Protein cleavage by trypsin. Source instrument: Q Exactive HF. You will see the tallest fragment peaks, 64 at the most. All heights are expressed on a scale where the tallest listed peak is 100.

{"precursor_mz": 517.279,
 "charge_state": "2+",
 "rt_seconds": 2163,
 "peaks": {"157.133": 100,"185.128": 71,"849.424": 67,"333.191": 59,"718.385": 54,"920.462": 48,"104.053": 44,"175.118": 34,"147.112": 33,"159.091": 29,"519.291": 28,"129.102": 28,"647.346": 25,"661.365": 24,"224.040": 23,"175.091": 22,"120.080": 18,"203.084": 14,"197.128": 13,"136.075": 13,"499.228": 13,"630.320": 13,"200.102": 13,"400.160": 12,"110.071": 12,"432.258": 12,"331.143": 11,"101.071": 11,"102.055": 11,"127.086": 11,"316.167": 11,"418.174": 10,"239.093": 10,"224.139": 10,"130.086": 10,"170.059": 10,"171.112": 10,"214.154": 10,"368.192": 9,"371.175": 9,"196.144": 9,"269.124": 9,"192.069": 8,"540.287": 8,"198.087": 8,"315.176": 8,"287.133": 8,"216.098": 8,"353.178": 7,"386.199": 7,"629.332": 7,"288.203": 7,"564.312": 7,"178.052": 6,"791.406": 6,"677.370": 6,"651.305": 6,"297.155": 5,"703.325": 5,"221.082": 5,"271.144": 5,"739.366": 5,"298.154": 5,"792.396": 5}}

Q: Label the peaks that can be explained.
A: 147.112 y1 +K; 333.191 y2 +W; 432.258 y3 +V; 519.291 y4 +S; 647.346 y5 +Q; 718.385 y6 +A; 849.424 y7 +M; 920.462 y8 +A; 185.128 b2 +LA; 316.167 b3 +M; 129.102 y1-H2O; 130.086 y1-NH3; 629.332 y5-H2O; 630.320 y5-NH3; 315.176 y5-H2O 2+; 298.154 b3-H2O; 157.133 a2; 175.091 internal-AM-CO; 198.087 internal-QS-H2O; 200.102 internal-AQ; 203.084 internal-AM; 216.098 internal-QS; 269.124 internal-AQS-H2O; 287.133 internal-AQS; 331.143 internal-MAQ; 386.199 internal-AQSV; 418.174 internal-MAQS; 101.071 immonium Q; 104.053 immonium M; 159.091 immonium W

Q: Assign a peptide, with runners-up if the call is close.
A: LAMAQSVWK
Confidence in the match: 0.99

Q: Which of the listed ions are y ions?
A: y1, y2, y3, y4, y5, y6, y7 and y8.

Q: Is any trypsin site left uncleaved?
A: There are none.